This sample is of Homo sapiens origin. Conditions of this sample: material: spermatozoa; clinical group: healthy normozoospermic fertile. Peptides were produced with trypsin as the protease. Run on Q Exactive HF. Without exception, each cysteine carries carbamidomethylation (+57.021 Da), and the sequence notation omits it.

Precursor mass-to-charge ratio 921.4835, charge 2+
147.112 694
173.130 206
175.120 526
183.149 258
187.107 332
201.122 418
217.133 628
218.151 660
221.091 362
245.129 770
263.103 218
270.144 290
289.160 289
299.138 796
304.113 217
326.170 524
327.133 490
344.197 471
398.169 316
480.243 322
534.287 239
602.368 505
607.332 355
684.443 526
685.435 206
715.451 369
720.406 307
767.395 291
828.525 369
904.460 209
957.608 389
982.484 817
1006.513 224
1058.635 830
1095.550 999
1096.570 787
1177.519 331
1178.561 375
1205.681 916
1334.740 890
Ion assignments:
ion	m/z
y1 +R	175.120
y2 +N	289.160
y5 +TLV	602.368
y6 +L	715.451
y7 +L	828.525
y9 +TE	1058.635
y10 +F	1205.681
y11 +E	1334.740
b2 +YG	221.091
Putative IDs:
1. YGSSLEFTELLTLVNR [near certain]
Error: -2.5 ppm | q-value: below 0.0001